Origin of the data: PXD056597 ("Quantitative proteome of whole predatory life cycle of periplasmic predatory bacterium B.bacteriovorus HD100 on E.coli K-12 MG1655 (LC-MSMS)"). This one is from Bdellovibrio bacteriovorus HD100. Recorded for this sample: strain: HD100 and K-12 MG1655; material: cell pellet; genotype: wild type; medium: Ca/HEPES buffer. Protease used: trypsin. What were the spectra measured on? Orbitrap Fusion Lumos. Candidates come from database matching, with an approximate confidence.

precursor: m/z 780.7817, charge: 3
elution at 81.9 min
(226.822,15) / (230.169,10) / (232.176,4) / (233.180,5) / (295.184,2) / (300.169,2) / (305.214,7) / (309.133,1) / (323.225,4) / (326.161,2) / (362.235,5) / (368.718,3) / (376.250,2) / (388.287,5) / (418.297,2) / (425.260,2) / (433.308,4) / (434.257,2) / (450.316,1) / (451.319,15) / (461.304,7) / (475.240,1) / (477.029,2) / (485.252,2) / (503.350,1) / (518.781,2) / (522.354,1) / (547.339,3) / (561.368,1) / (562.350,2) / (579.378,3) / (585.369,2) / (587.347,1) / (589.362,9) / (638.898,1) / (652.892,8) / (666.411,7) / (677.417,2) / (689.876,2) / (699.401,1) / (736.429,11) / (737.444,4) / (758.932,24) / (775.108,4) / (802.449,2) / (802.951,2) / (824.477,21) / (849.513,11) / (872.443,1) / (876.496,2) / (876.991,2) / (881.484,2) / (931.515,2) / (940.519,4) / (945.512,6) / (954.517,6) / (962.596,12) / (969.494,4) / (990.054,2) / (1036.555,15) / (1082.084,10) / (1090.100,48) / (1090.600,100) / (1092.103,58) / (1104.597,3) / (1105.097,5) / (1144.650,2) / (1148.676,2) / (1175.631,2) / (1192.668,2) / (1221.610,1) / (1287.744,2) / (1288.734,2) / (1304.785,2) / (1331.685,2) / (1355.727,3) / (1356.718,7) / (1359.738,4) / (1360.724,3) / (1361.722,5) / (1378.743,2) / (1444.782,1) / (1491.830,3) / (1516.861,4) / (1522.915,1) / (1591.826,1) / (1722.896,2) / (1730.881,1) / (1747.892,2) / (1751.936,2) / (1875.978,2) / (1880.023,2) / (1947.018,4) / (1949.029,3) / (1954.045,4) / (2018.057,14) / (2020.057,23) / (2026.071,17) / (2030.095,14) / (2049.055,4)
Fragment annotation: 451.32 (y1), 579.38 (y2), 666.41 (y3), 737.44 (y4), 824.48 (y5), 1036.56 (y7), 518.78 (y7 2+), 1192.67 (y8), 1378.74 (y9), 689.88 (y9 2+), 1491.83 (y10), 802.95 (y11 2+), 876.50 (y12 2+), 1880.02 (y13), 940.52 (y13 2+), 990.05 (y14 2+), 362.24 (b1), 461.30 (b2), 589.36 (b3), 736.43 (b4), 849.51 (b5), 962.60 (b6), 1148.68 (b7), 1304.79 (b8), 652.89 (b8 2+), 1516.86 (b10), 758.93 (b10 2+), 802.45 (b11 2+), 881.48 (b13 2+), 945.51 (b14 2+), 562.35 (y2-NH3), 1175.63 (y8-NH3), 1360.72 (y9-H2O), 1361.72 (y9-NH3), 931.52 (y13-H2O 2+), 1287.74 (b8-NH3), 433.31 (a2), 561.37 (a3), 775.11 (prec-NH3 3+), 305.21 (tag ion), 876.99 (y12 2+ M+1)
Candidates: {"[TMTpro]-GVQFLLWRPDSASQK[TMTpro]": "99%"}
Modified residues: a TMTpro tag on the N-terminus and a TMTpro tag on K15
Molecular formula: C95[13C]14H172N24[15N]4O28
Calculated monoisotopic mass: 2339.3247 Da
Matched intensity: 34%
Backbone bonds with an ion: 13 of 14
Protein match: Pyridoxal phosphate biosynthetic protein (pdxA, Q3V7R5)
Protein positions: 33-47
Species: Bdellovibrio bacteriovorus
Neutral mass: 2339.323 Da